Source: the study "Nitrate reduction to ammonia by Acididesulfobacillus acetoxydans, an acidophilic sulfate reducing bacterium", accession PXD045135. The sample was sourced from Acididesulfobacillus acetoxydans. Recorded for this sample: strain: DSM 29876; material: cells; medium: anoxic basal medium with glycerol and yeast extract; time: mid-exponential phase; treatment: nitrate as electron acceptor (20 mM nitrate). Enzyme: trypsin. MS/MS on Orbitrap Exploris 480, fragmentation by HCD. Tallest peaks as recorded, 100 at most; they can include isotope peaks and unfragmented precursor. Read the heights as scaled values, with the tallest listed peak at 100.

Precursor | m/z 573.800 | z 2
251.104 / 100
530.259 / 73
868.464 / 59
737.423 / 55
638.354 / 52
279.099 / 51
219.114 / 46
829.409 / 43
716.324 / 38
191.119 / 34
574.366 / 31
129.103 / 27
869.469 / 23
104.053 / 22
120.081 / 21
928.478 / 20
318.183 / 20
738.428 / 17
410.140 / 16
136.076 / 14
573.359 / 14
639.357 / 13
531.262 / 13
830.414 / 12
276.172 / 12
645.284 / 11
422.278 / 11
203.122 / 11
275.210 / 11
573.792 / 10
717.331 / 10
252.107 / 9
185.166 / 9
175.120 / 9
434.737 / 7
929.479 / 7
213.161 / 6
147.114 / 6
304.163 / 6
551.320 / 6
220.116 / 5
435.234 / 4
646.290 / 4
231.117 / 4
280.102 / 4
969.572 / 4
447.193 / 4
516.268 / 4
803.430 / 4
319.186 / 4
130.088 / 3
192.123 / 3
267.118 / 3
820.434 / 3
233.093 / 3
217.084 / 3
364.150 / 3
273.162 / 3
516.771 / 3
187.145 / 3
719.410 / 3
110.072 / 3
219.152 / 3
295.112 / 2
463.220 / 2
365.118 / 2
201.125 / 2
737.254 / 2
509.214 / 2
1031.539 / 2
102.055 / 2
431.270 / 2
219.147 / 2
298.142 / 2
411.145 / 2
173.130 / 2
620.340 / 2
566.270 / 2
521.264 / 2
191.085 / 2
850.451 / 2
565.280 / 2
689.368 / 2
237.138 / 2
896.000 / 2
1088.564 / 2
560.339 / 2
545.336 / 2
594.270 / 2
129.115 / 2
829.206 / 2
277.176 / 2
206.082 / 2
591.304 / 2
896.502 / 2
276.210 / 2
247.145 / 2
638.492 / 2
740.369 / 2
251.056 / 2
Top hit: AFVLADPEER
Match confidence: almost certain
Formula: C51H79N13O17 | Intensity explained: 36% | Backbone bonds with an ion: 7 of 9 | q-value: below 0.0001 | Protein: Glycine--tRNA ligase beta subunit (glyS, A0A8S0VYY1) | Organism: Acididesulfobacillus acetoxydans
Ions assigned: 102.055 -> E immonium, 120.081 -> F immonium, 129.115 -> R immonium, 175.120 -> y1, 191.119 -> a2, 192.123 -> a2 isotope, 219.114 -> b2, 220.116 -> b2 isotope, 304.163 -> y2, 318.183 -> b3, 319.186 -> b3 isotope, 431.270 -> b4, 530.259 -> y4, 531.262 -> y4 isotope, 565.280 -> precursor-NH3^2, 573.792 -> precursor^2, 645.284 -> y5, 646.290 -> y5 isotope, 716.324 -> y6, 717.331 -> y6 isotope, 829.409 -> y7, 830.414 -> y7 isotope, 928.478 -> y8, 929.479 -> y8 isotope